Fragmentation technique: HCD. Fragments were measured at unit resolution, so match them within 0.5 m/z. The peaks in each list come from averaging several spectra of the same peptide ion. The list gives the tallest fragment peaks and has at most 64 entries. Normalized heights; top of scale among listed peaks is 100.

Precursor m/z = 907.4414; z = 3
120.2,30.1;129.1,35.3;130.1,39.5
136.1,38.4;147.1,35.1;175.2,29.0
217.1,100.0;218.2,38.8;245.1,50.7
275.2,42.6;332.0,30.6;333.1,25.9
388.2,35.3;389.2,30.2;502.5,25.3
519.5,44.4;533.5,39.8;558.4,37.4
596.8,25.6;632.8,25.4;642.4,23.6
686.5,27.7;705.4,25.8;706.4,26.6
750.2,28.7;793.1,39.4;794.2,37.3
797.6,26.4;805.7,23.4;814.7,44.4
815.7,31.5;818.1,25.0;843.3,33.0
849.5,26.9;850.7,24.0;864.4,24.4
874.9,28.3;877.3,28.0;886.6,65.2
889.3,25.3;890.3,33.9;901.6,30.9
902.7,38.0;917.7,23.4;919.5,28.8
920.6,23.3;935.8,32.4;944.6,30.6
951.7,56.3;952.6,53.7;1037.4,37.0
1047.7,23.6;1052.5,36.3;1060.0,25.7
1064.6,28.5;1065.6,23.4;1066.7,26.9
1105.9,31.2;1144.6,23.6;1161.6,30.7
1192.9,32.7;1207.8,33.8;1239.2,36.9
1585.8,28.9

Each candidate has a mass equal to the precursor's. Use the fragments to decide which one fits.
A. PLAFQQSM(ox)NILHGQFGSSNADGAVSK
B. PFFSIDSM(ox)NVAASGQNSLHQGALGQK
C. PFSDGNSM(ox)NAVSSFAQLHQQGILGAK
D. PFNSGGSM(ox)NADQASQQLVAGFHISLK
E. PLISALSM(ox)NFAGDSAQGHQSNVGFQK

C, i.e. PFSDGNSM(ox)NAVSSFAQLHQQGILGAK.

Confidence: 99%
Labelled peaks:
217.1 a2
951.7 y9
245.1 b2
814.7 y8
275.2 y3
793.1 y15++
218.2 y2
558.4 y6
1037.4 b10
129.1 y1-H2O
388.2 y4
147.1 y1
901.6 prec-H2O+++
120.2 F immonium
1064.6 y10
686.5 y7
705.4 b7
596.8 y11++
632.8 y12++
1047.7 y10-NH3
1065.6 y10 M+1